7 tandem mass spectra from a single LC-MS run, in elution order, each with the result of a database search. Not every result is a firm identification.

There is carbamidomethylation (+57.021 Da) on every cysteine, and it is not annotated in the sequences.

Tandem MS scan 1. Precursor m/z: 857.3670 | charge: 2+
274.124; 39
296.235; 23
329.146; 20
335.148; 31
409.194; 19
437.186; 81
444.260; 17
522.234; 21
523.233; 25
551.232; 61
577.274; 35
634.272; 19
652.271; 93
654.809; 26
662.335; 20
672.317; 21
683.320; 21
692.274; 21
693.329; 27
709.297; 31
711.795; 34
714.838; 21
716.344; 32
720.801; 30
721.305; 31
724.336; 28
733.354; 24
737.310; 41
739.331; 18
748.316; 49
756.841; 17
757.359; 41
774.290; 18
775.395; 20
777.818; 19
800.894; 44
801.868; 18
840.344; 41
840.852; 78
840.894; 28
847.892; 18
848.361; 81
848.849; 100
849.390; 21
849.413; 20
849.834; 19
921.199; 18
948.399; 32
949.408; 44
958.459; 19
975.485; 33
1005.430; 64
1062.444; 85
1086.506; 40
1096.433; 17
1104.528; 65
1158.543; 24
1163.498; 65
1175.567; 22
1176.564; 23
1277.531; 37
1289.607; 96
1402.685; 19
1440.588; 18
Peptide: CLYNTGGPNCEICR
How sure: 99%
Could also be: n/a
From protein: Laminin subunit beta-1 (XAT740_LOCUS14274, A0A814ICR2)
Marked peaks: 274.12: b2 | 335.15: y2 | 409.19: a3 | 437.19: b3 | 523.23: a4 | 551.23: b4 | 577.27: y4 | 634.27: b5-H2O | 652.27: b5 | 692.27: b6-NH3 | 709.30: b6 | 711.80: y12-H2O^2 | 720.80: y12^2 | 721.31: y12^2 isotope | 737.31: y5 | 748.32: b7-H2O | 774.29: internal-PNCEIC | 848.36: prec-H2O^2 | 848.85: prec-NH3^2 | 948.40: y7 | 1005.43: y8 | 1062.44: y9 | 1163.50: y10 | 1277.53: y11 | 1440.59: y12

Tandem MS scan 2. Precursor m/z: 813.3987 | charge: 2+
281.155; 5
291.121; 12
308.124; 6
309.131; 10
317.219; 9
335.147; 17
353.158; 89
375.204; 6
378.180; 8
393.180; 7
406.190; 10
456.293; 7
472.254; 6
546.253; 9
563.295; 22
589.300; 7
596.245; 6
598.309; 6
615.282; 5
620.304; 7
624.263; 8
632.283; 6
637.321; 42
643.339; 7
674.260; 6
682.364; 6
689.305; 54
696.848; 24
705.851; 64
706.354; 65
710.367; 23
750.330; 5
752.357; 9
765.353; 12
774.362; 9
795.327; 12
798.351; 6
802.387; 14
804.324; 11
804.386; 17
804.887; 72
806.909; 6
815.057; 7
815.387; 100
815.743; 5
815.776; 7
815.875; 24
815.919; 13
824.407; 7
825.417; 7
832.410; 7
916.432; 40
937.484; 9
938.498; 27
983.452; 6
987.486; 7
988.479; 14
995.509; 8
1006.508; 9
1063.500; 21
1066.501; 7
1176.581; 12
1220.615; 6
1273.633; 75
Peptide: NTHPLFNIGPECAR
How sure: 99%
Could also be: n/a
Marked peaks: 335.15: b3-H2O | 353.16: b3 | 375.20: internal-LFN | 393.18: y7-NH3^2 | 406.19: y3 | 472.25: internal-PLFN | 563.30: b5 | 632.28: y5 | 637.32: y11^2 | 682.36: a6 | 689.31: y6 | 696.85: y12-H2O^2 | 705.85: y12^2 | 706.35: y12^2 isotope | 710.37: b6 | 802.39: y7 | 804.39: prec-H2O^2 | 804.89: prec-NH3^2 | 824.41: b7 | 825.42: b7 isotope | 916.43: y8 | 937.48: b8 | 1063.50: y9 | 1176.58: y10 | 1220.62: b11 | 1273.63: y11

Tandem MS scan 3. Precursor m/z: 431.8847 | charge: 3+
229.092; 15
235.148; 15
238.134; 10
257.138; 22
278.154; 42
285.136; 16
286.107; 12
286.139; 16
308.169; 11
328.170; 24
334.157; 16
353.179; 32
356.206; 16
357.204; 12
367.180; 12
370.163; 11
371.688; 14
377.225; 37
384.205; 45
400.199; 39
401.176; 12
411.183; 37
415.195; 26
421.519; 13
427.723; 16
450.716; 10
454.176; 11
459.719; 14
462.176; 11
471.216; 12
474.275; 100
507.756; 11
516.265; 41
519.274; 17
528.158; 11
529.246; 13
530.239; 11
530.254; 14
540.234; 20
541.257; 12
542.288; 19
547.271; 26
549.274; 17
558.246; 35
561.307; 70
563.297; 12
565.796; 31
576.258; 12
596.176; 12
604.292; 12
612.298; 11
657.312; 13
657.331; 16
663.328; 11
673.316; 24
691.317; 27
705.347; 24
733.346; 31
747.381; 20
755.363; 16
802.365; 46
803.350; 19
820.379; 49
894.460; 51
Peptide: YVHFWSPVMK
How sure: 99%
Could also be: n/a
Marked peaks: 235.15: a2 | 257.14: internal-HF-CO | 278.15: y2 | 285.14: internal-HF | 328.17: internal-PVM | 334.16: internal-FW | 367.18: b5^2 | 377.23: y3 | 384.21: internal-VHF | 400.20: b3 | 471.22: internal-HFW | 474.28: y4 | 507.76: y8-NH3^2 | 516.27: y8^2 | 519.27: a4 | 547.27: b4 | 558.25: internal-HFWS | 561.31: y5 | 565.80: y9^2 | 705.35: a5 | 733.35: b5 | 747.38: y6 | 802.37: b6-H2O | 820.38: b6 | 894.46: y7

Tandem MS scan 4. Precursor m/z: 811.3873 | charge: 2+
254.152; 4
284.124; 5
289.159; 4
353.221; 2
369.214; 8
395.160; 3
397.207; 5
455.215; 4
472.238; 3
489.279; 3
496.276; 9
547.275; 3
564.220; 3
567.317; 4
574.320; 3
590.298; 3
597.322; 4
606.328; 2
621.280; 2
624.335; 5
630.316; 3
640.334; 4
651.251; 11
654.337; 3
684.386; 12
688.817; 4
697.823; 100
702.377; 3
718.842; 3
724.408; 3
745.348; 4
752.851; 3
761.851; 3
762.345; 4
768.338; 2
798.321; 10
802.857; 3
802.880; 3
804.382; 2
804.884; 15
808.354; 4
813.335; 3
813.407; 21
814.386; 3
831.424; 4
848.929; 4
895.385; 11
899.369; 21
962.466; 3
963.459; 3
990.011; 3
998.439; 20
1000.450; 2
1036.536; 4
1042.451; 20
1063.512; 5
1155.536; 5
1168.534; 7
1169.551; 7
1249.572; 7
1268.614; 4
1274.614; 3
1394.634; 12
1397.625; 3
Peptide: VQPEGIVTFSCDNR
How sure: 60%
Could also be: VQPEGVITFSCDNR, probability 15%
Marked peaks (top candidate): 284.12: internal-PEG | 289.16: y2 | 397.21: internal-PEGI | 496.28: internal-PEGIV | 564.22: y4 | 597.32: internal-PEGIVT | 606.33: b6-H2O | 624.34: b6 | 651.25: y5 | 688.82: y12-H2O^2 | 697.82: y12^2 | 752.85: y13-H2O^2 | 761.85: y13^2 | 798.32: y6 | 802.88: prec-NH3^2 | 899.37: y7 | 998.44: y8 | 1168.53: y10 | 1394.63: y12

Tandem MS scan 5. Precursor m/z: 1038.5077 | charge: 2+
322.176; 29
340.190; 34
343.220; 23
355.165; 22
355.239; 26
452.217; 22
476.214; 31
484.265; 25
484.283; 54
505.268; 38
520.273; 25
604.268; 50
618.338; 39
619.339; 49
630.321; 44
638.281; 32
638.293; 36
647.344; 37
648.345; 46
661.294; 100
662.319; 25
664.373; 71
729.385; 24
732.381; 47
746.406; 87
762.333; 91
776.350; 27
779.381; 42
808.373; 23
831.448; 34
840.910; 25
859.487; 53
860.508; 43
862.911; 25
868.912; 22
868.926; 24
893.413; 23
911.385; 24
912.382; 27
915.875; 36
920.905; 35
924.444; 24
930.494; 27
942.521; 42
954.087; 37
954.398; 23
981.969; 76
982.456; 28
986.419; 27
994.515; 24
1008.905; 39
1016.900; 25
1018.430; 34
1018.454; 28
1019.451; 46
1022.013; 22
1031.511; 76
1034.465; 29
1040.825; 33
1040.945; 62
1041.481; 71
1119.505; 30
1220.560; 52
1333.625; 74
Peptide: IPEGPAVDESSYVNPQAFR
How sure: 90%
Could also be: n/a
Marked peaks: 322.18: b3-H2O | 340.19: b3 | 618.34: y5 | 664.37: b7 | 732.38: y6 | 831.45: y7 | 868.91: y16^2 | 924.44: y17-H2O^2 | 981.97: y18^2 | 994.52: y8

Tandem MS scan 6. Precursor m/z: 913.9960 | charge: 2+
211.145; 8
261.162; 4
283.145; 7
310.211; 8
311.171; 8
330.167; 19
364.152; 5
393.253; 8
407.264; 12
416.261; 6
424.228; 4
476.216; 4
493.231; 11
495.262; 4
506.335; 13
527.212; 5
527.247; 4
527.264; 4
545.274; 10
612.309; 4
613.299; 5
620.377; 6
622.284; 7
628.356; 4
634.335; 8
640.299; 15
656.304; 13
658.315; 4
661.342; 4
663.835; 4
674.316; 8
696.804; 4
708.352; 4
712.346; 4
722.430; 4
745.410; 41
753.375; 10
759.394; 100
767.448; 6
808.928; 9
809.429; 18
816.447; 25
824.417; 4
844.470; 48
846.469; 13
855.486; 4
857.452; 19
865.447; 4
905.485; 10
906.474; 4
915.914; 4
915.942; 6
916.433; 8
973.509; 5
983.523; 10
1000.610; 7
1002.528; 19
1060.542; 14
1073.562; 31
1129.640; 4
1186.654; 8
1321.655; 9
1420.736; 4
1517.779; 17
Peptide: IPVPVNFSEPLSMLQR
How sure: 99%
Could also be: n/a
Marked peaks: 211.15: b2 | 310.21: b3 | 311.17: internal-PVN | 364.15: internal-FSE | 393.25: internal-PVPV | 407.26: b4 | 416.26: y3 | 506.34: b5 | 545.27: internal-PVNFS | 620.38: b6 | 634.34: y5 | 661.34: y11^2 | 674.32: internal-PVNFSE | 759.39: y13^2 | 767.45: b7 | 808.93: y14^2 | 844.47: y7 | 857.45: y15^2 | 905.49: prec-NH3^2 | 973.51: y8 | 983.52: b9 | 1060.54: y9 | 1321.66: y11 | 1420.74: y12 | 1517.78: y13
Probably co-isolated: SEIYFIAWAPDTATIK [z=2] - 330.17: b3 | 493.23: b4 | 640.30: b5 | 745.41: y7 | 816.45: y8 | 824.42: b7 | 1002.53: y9 | 1073.56: y10 | 1186.65: y11

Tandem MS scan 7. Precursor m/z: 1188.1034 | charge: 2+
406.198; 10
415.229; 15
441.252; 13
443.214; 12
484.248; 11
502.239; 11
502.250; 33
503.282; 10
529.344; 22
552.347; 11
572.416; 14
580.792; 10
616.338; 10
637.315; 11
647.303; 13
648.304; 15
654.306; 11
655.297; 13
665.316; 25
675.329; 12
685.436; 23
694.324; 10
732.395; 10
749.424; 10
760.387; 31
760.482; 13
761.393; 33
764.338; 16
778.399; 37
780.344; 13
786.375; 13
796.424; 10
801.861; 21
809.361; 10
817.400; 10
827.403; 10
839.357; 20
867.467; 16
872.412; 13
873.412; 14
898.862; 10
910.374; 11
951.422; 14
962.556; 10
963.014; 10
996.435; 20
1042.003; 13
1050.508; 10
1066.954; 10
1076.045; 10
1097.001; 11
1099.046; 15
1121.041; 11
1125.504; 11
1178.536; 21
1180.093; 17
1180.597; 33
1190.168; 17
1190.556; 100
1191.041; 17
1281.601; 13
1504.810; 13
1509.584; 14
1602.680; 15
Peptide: LNVNTNESPSAGPFDFGVLIQR
How sure: 60%
Could also be: n/a
Marked peaks: 441.25: b4 | 529.34: y4 | 616.34: y11-NH3^2 | 685.44: y6 | 872.41: b8 | 873.41: b8 isotope | 1281.60: b13

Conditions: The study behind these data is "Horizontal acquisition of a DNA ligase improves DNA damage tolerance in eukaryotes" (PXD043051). The sample under study is from Adineta vaga. Sample details: material: whole animal soluble protein extract. The enzyme used for digestion was trypsin. MS used: timsTOF Pro.